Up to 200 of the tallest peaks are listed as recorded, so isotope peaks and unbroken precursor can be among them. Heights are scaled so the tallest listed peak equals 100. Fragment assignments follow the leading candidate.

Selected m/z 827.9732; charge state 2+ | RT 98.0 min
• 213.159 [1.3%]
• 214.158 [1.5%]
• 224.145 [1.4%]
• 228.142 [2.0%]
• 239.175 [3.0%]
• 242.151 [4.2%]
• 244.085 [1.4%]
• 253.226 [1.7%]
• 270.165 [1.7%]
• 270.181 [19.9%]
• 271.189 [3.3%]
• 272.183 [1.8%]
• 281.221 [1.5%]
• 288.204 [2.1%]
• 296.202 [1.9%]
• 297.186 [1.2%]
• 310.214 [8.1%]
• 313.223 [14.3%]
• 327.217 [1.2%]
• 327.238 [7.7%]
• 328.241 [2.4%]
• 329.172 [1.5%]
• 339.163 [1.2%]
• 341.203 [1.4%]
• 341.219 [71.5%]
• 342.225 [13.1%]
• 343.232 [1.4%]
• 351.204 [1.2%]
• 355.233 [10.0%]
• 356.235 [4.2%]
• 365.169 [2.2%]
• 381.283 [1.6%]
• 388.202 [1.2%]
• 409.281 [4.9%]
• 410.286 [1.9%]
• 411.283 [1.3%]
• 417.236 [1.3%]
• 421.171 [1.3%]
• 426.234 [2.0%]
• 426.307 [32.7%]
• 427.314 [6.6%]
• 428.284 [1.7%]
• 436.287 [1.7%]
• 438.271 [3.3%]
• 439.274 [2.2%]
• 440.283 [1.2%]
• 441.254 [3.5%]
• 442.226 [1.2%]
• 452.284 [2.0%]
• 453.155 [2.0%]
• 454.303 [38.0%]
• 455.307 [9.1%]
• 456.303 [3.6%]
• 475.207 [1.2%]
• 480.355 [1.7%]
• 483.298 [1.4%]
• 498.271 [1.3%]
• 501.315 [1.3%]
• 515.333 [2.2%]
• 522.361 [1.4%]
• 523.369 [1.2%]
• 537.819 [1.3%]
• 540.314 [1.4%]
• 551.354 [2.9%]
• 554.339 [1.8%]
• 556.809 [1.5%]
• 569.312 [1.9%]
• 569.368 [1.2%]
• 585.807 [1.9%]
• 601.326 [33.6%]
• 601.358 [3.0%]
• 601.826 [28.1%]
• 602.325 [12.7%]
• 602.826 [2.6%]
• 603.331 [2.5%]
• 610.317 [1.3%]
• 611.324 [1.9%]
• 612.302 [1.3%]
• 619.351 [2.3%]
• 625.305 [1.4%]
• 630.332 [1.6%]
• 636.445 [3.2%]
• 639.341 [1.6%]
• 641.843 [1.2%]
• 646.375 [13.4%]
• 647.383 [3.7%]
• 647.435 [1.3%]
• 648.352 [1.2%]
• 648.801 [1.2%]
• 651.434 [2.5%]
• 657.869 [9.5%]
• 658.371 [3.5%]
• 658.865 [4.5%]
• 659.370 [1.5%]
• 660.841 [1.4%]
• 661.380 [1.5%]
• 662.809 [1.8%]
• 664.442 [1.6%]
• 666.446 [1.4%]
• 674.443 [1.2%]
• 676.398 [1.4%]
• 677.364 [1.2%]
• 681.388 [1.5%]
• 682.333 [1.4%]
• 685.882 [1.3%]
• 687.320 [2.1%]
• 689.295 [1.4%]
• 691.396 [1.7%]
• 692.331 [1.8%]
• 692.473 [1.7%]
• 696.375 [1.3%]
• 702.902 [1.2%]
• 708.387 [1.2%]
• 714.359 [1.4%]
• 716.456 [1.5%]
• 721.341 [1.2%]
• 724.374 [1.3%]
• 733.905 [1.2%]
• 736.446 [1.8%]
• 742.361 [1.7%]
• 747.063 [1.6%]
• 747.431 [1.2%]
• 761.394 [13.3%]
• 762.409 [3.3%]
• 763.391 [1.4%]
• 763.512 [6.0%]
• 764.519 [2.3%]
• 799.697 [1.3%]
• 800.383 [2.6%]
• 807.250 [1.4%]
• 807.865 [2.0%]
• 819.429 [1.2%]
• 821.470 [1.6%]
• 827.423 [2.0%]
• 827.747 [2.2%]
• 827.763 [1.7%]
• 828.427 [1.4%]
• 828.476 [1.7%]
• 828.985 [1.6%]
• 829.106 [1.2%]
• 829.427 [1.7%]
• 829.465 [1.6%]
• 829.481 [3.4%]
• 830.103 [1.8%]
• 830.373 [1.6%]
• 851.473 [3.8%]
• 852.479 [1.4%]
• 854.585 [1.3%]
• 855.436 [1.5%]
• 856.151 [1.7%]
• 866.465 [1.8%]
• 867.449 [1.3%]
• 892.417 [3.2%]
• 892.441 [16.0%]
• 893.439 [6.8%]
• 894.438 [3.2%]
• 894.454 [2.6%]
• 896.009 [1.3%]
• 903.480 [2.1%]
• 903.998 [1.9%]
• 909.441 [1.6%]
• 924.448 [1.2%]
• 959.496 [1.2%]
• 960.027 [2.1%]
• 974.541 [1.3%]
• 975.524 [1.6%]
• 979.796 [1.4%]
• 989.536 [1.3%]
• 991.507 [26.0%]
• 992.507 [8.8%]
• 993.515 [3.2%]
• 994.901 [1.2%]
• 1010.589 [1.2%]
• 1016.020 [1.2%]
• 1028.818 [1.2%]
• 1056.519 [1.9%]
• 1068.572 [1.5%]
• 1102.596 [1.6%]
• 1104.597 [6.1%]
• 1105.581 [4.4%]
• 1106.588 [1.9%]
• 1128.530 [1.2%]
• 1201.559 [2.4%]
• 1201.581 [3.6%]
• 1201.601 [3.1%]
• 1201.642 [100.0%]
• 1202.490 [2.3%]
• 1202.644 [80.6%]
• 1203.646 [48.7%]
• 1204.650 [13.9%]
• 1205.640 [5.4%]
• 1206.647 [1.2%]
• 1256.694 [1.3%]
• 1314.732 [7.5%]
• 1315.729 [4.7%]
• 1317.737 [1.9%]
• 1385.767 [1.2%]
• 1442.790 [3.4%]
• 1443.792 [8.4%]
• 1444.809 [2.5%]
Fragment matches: [(1201.642, "y10"), (1202.644, "y10 isotope"), (341.219, "b4"), (1203.646, "y10 2nd isotope"), (454.303, "b5"), (601.326, "y10++"), (426.307, "a5"), (601.826, "y10++ isotope"), (991.507, "y8"), (270.181, "b3"), (892.441, "y7"), (313.223, "a4"), (1204.650, "y10 3rd isotope"), (646.375, "y5"), (761.394, "y6"), (342.225, "b4 isotope"), (602.325, "y10++ 2nd isotope"), (355.233, "internal IGAI"), (657.869, "y11++"), (455.307, "b5 isotope"), (992.507, "y8 isotope"), (310.214, "internal PIV"), (1314.732, "y11"), (893.439, "y7 isotope"), (427.314, "a5 isotope"), (1104.597, "y9"), (763.512, "b8"), (1315.729, "y11 isotope"), (242.151, "internal IGA"), (356.235, "internal IGAI isotope"), (647.383, "y5 isotope"), (441.254, "internal PIVM"), (658.371, "y11++ isotope"), (1442.790, "y13"), (993.515, "y8 2nd isotope"), (636.445, "a7"), (894.438, "y7 2nd isotope"), (551.354, "b6"), (602.826, "y10++ 3rd isotope"), (764.519, "b8 isotope"), (515.333, "y4"), (288.204, "y2"), (687.320, "internal PIVMDM"), (436.287, "b5-H2O"), (664.442, "b7"), (343.232, "b4 2nd isotope"), (213.159, "b2"), (1385.767, "y12")]
Putative peptide: VIGAIPIVMDMLNIR, firm
Mods: none | Theoretical neutral mass: 1653.9310 Da | Mass error: +0.5 ppm | Explained intensity: 72% | Cleavages seen: 11 of 14 | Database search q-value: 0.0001 | Measured neutral mass: 1653.932 Da | Residues the ladder does not order: V1-I2, L12-N13, I14-R15

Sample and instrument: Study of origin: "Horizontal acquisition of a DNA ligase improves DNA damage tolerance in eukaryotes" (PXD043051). Material from Adineta vaga was analysed. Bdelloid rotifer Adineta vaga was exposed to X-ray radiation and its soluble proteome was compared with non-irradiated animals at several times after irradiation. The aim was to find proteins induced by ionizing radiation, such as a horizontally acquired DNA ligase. Sample details: material: whole animal soluble protein extract. The proteins had been digested by trypsin. The measurements were made on timsTOF Pro.